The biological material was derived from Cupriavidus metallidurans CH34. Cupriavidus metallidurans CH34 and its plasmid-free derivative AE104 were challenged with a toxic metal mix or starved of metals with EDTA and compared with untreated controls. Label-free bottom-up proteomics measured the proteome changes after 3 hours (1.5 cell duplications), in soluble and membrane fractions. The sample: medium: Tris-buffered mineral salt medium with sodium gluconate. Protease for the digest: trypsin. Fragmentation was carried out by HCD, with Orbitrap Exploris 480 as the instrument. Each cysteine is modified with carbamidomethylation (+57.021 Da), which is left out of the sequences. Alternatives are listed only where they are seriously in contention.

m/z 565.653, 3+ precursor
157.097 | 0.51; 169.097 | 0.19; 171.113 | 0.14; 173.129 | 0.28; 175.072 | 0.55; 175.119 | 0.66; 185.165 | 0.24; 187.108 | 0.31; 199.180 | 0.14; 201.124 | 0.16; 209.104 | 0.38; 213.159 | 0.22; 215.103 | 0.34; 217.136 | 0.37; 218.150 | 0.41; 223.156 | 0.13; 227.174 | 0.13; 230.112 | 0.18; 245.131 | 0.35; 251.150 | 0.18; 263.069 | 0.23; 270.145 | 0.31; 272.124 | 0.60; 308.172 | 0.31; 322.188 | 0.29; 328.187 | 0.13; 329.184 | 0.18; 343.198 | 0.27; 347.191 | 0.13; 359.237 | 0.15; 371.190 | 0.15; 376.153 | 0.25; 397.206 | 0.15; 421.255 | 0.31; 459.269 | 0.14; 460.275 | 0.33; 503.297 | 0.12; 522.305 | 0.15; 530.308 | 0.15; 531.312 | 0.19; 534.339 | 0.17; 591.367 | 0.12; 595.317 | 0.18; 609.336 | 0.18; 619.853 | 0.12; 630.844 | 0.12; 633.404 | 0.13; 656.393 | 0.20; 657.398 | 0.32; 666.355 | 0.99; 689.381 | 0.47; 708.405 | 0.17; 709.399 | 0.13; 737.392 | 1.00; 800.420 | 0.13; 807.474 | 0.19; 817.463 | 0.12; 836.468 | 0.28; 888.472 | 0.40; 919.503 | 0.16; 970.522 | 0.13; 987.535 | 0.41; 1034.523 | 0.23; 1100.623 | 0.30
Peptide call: SSLVAHLVAQTQLEAK, almost certain, 99%
Mods: none
Theoretical neutral mass: 1693.9363 Da
Bonds covered: 8 of 15
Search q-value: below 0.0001
Precursor neutral mass: 1693.937 Da
Order not fixed by the main ion series: L3-H6, A9-Q10, T11-Q12, A15-K16
Labelled peaks: 175.072 b2, 201.124 y2-17, 218.150 y2, 270.145 b3-18, 308.172 int(VAH), 322.188 int(AHL), 329.184 y3-18, 343.198 int(TQL), 347.191 y3, 371.190 int(QLE), 421.255 int(LVAH), 460.275 y4, 595.317 b6, 609.336 b12-18(2+), 689.381 y6, 708.405 b7, 800.420 y7-17, 807.474 b8, 888.472 y8, 970.522 y9-17, 987.535 y9, 1100.623 y10